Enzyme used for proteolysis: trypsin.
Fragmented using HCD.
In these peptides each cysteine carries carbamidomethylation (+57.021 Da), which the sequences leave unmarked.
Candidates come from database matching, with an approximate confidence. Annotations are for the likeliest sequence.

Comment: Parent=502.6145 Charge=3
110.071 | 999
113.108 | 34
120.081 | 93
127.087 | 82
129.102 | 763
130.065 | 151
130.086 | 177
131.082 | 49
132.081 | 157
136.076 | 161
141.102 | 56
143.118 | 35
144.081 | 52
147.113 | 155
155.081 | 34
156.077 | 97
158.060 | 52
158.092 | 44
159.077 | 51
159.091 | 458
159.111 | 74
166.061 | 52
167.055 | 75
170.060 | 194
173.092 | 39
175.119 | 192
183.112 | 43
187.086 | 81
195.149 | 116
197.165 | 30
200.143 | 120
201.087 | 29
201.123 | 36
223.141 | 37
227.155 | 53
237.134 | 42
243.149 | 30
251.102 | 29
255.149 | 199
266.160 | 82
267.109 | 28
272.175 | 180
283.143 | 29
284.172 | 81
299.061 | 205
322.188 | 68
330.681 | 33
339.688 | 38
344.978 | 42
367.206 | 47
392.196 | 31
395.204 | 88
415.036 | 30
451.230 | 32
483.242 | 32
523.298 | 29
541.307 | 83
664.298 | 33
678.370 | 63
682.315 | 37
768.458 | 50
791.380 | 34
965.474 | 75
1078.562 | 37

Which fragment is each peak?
[(147.113, "y1"), (284.172, "y2"), (541.307, "y5"), (678.370, "y6"), (339.688, "y6²⁺"), (965.474, "y9"), (483.242, "y9²⁺"), (1078.562, "y10"), (129.102, "y1-H2O"), (130.086, "y1-NH3"), (266.160, "y2-H2O"), (523.298, "y5-H2O"), (330.681, "y6-H2O²⁺"), (395.204, "y7-H2O²⁺"), (272.175, "a2"), (110.071, "imm(H)"), (159.091, "imm(W)")]

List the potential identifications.
1. WLKLSAEHGSLHK (confidence 99%)

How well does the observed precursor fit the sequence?
Taking 502.6123 as the calculated m/z, the error equals +4.4 ppm.

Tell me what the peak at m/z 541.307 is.
The ion at m/z 541.307 is y5, corresponding to the last 5 residues (GSLHK), charge 1+.